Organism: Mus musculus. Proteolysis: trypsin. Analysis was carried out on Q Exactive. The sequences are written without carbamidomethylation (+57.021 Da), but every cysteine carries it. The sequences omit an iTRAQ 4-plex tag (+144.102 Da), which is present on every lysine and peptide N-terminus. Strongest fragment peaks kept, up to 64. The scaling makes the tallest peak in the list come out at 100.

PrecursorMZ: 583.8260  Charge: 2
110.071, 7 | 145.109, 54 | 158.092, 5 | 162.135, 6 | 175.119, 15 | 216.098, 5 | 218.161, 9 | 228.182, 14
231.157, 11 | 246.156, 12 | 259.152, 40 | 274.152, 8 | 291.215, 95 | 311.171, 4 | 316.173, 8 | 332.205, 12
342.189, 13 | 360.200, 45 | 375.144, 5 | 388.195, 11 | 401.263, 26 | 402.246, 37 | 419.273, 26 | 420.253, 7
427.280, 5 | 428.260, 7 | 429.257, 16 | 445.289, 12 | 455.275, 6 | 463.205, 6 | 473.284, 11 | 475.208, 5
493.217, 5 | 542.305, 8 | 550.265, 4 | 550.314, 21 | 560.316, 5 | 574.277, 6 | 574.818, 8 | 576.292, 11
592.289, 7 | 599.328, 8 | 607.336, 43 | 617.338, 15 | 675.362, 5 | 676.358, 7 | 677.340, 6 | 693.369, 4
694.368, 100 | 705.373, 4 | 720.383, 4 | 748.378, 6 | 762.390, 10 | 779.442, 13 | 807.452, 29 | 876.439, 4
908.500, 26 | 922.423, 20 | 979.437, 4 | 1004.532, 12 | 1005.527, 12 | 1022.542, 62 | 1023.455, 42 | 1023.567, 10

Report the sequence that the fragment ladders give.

Converting the precursor at m/z 583.8260 (2+) to neutral mass gives 1165.637 Da.

y series, C-terminal residue first, counted from water plus a proton (19.018):
y1 291.215: +272.197 = K(+144.10)
y2 419.273: +128.058 = Q
y3 550.314: +131.041 = M
y4 607.336: +57.022 = G
y5 694.368: +87.032 = S
y6 807.452: +113.084 = L/I
y7 908.500: +101.048 = T
From the last y ion up to MH+: 258.14 = N with the terminal +144.10

Series: b; read from: N-terminus; start: a proton (1.007):
b1 259.152: +258.145 = N with the terminal +144.10
b2 360.200: +101.048 = T
b3 473.284: +113.084 = L/I
b4 560.316: +87.032 = S
b5 617.338: +57.022 = G
b6 748.378: +131.040 = M
b7 876.439: +128.061 = Q
The whole peptide (MH+ - H2O) lies 272.20 above the last b ion, matching K(+144.10)

The peptide NTISGMQK is the match, with a theoretical mass of 1165.637 Da. These steps cannot tell L from I.

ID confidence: 99%
Peak annotations: 291.22 = y1, 419.27 = y2, 550.31 = y3, 607.34 = y4, 694.37 = y5, 807.45 = y6, 908.50 = y7, 259.15 = b1, 360.20 = b2, 473.28 = b3, 560.32 = b4, 617.34 = b5, 748.38 = b6, 876.44 = b7, 401.26 = y2-H2O, 402.25 = y2-NH3, 676.36 = y5-H2O, 677.34 = y5-NH3, 342.19 = b2-H2O, 455.28 = b3-H2O, 542.31 = b4-H2O, 599.33 = b5-H2O, 231.16 = a1, 332.21 = a2, 445.29 = a3, 720.38 = a6, 574.82 = parent-H2O++, 145.11 = tag ion